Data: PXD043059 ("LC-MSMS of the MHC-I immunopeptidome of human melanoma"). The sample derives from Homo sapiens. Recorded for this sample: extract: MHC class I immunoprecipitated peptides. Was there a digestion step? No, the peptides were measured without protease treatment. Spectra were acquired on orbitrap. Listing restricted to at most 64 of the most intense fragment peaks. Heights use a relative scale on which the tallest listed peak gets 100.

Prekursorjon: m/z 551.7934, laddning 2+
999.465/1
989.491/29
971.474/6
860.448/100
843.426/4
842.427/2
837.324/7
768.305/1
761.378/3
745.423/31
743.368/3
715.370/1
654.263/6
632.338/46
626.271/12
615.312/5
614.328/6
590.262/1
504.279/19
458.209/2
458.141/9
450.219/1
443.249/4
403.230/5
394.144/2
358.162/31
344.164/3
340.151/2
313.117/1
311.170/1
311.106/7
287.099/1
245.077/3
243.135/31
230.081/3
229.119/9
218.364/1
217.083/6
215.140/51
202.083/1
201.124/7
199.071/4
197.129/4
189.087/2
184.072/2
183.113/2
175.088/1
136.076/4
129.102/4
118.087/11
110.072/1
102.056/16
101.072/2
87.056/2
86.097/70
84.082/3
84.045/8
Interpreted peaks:
84.045,imm. E-H2O
86.097,imm. L/I
101.072,imm. Q
102.056,imm. E
118.087,y1
215.140,a2
217.083,ED-CO internal
229.119,y2-H2O
243.135,b2
245.077,ED internal
340.151,b3-H2O
358.162,b3
403.230,y3
504.279,y4
614.328,y5-H2O
615.312,y5-NH3
632.338,y5
745.423,y6
843.426,y7-NH3
860.448,y7
971.474,y8-H2O
989.491,y8
Rank 1: LEDIQTREV
Estimated probability: 99%
PTMs: none | Molecular formula: C46H79N13O18 | Theoretical neutral mass: 1101.5666 Da | Error: +5.1 ppm | Intensity explained: 82% | Bond coverage: 7 of 8 | Order taken from the database: R7-E8